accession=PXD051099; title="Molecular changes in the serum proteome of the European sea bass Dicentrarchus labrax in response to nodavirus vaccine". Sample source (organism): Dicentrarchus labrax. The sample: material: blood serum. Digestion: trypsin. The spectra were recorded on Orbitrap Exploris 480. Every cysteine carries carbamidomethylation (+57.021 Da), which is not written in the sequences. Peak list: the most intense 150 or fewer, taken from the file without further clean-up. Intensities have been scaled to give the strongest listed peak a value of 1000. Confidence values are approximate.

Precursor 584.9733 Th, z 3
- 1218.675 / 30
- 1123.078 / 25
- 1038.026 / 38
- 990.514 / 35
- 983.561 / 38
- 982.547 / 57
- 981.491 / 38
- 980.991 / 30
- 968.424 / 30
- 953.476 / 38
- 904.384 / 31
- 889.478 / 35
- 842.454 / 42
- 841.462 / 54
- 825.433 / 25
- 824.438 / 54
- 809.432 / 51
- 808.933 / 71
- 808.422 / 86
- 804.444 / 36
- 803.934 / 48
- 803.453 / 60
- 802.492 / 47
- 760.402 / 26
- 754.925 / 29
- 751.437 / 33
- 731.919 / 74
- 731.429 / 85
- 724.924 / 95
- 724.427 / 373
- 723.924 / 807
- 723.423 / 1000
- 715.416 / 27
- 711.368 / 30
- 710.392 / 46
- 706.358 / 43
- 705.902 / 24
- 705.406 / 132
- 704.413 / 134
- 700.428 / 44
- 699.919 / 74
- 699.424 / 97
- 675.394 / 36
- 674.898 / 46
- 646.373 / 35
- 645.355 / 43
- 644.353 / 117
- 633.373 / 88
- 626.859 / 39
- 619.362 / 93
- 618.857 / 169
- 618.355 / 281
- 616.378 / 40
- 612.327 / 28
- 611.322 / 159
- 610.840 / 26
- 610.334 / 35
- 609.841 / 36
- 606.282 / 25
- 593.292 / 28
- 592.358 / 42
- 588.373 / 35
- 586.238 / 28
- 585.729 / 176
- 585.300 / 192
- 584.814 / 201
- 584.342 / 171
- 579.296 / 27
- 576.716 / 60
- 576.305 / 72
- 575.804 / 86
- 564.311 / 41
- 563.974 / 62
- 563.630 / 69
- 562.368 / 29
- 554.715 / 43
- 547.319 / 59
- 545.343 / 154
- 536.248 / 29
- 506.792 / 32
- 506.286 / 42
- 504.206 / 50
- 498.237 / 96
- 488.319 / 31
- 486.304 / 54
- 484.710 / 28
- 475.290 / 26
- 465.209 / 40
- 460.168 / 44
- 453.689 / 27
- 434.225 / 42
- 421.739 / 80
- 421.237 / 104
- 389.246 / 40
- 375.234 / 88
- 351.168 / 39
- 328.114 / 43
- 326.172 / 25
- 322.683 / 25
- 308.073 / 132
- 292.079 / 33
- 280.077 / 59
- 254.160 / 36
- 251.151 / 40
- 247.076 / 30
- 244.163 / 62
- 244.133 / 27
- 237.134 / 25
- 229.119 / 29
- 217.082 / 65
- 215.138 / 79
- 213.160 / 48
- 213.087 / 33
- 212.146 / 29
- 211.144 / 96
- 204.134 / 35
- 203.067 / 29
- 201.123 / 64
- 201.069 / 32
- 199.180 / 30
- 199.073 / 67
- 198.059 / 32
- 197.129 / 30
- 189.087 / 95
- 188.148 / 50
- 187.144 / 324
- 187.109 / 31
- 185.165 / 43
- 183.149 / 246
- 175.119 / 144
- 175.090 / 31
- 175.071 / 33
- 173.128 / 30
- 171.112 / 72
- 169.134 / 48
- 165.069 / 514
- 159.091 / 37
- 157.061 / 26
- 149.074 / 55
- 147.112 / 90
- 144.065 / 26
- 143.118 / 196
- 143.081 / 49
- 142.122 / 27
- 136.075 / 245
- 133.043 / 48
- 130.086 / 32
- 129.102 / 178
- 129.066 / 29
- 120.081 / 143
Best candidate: M[Oxidation]CPIPRPLQPLAMGR - 99%
Mods: oxidation on M1 | Theoretical neutral mass: 1751.8997 Da | Intensity explained: 30% | Bond coverage: 6 of 14 | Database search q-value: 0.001 | Protein: Beta-2-glycoprotein 1 (LOC127354283, A0A8C4HII0) | Location: 86-100 | Protein's organism: Dicentrarchus labrax | Precursor neutral mass: 1751.898 Da | Order not shown by the fragments: M1-C2, P5-R6, P7-Q9, P10-G14
Marked peaks: y1 = 175.119, y6 = 644.353, y6^2 = 322.683, y9 = 982.547, y11^2 = 618.355, y12^2 = 674.898, y13^2 = 723.423, b2 = 308.073, y11-17 = 1218.675, y11-17^2 = 609.841, a2 = 280.077, precursor-17^3 = 579.296, int(PRPLQ) = 592.358, imm. C(cam) = 133.043, y11^2 iso1 = 618.857, y11^2 iso2 = 619.362, y6 iso1 = 645.355, y12^2 iso1 = 675.394, y13^2 iso1 = 723.924, y13^2 iso2 = 724.427, y13^2 iso3 = 724.924